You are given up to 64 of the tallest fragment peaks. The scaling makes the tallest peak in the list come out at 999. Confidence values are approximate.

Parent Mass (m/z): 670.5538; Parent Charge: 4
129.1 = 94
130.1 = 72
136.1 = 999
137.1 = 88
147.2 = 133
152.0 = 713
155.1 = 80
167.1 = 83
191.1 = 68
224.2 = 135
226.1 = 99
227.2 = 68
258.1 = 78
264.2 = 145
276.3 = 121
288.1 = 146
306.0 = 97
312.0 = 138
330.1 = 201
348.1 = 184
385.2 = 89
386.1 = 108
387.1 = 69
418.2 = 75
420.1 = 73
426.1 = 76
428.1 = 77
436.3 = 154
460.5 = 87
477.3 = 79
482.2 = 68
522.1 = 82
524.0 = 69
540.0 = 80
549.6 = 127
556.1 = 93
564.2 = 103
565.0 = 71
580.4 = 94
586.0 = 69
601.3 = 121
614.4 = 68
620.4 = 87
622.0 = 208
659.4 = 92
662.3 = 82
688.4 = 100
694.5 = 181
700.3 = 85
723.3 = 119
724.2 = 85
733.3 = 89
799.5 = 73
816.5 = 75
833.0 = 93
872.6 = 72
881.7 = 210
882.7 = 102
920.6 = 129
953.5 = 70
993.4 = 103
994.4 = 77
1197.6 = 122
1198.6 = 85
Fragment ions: 147.2 y1, 276.3 y2, 601.3 y5, 688.4 y6, 816.5 y7, 953.5 y8, 477.3 y8^2, 1197.6 y10, 833.0 y15^2, 881.7 y16^2, 620.4 y17^3, 386.1 b3, 129.1 y1-H2O, 258.1 y2-H2O, 799.5 y7-NH3, 872.6 y16-H2O^2, 288.1 b3-H3PO4, 385.2 b4-H3PO4, 482.2 b5-H3PO4, 723.3 b8-H3PO4, 191.1 a2, 1198.6 y10 M+1
Leading candidate: M[Oxidation]AS[Phospho]PPPSGPPSAAHTPFHQSPVEEK
How sure: 70%
Next best: M[Oxidation]ASPPPS[Phospho]GPPSAAHTPFHQSPVEEK (15%); M[Oxidation]ASPPPSGPPSAAHT[Phospho]PFHQSPVEEK (10%)
Protein's organism: Mus musculus

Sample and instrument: Species: Mus musculus. Acquisition was done on Orbitrap Fusion Lumos. Fragment m/z values are accurate only to about 0.5.